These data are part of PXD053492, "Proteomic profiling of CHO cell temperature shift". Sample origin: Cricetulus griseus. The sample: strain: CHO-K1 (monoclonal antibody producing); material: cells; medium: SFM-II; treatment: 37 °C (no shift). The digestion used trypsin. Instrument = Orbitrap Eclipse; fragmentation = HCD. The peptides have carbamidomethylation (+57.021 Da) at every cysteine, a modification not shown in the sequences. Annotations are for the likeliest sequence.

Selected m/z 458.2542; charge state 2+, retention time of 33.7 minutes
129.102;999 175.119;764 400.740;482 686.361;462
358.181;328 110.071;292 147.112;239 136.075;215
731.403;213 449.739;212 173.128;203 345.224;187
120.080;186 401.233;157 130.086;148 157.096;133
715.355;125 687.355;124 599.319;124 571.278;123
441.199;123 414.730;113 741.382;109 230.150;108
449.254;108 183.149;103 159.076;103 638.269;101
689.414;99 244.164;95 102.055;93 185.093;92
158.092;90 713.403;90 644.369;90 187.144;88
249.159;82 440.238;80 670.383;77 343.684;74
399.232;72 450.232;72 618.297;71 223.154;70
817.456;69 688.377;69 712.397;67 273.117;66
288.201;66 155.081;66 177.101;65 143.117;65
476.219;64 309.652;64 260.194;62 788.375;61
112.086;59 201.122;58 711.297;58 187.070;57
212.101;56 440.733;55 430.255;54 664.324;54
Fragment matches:
- imm(R-17), 112.09
- y1-17, 158.09
- a2, 159.08
- y1, 175.12
- b2, 187.07
- y2, 288.20
- y3, 345.22
- y7(2+), 400.74
- p-17(2+), 449.74
- b5, 571.28
- y5-17, 599.32
- y6-17, 712.40
- b7, 741.38
Suggested sequence: DAIRDGLR
Est. probability: 70%
Other contenders: DALRDGLR, 30%
The I/L forms fit the peaks equally well.